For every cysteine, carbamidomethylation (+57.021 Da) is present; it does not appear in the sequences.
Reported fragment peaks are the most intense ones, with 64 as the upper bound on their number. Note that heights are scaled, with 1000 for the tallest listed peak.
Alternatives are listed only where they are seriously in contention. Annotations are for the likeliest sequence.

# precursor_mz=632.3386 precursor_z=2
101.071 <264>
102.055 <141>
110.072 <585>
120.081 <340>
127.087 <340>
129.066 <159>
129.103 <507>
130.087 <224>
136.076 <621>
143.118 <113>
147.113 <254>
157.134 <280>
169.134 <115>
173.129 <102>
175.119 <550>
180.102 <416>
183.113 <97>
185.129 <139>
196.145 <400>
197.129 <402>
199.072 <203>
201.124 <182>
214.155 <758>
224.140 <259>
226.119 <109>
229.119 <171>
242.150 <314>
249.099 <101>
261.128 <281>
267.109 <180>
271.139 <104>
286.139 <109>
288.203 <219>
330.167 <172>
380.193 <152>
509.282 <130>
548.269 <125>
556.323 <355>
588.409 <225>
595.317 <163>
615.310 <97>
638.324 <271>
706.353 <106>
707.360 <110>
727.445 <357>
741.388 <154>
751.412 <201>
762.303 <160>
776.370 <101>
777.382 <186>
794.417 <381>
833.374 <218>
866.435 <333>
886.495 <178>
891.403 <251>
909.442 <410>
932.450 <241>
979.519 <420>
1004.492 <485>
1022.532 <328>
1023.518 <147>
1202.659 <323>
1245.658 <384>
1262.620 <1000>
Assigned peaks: 175.12 [y1 +R], 509.28 [y3 +YK(carb)], 638.32 [y4 +E], 794.42 [y6 +GV], 909.44 [y7 +D], 1022.53 [y8 +L], 242.15 [b2 +QI], 777.38 [y6-NH3], 224.14 [b2-H2O], 101.07 [a1], 214.16 [a2], 286.14 [LDG internal], 102.06 [immonium E], 136.08 [immonium Y]
Sequences that fit: {"QILDGVEYK(carb)R": "very likely, 90%"}
Molecular formula: C55H90N16O18; Monoisotopic mass: 1262.6619 Da; Explained intensity: 27%; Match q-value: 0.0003; Observed mass: 1262.663 Da

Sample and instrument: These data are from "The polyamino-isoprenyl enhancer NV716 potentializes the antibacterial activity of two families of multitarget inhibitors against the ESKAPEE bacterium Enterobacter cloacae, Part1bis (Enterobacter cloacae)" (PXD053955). Origin (species): Enterobacter cloacae. The sample: strain: ATCC 23355; material: cell lysate; extract: streptavidin enrichment of click-labelled proteins. The protease used was trypsin. For these measurements the instrument was Q Exactive Plus. These are deconvoluted peaks, so an ion of higher charge, the precursor included, can appear at its 1+ m/z.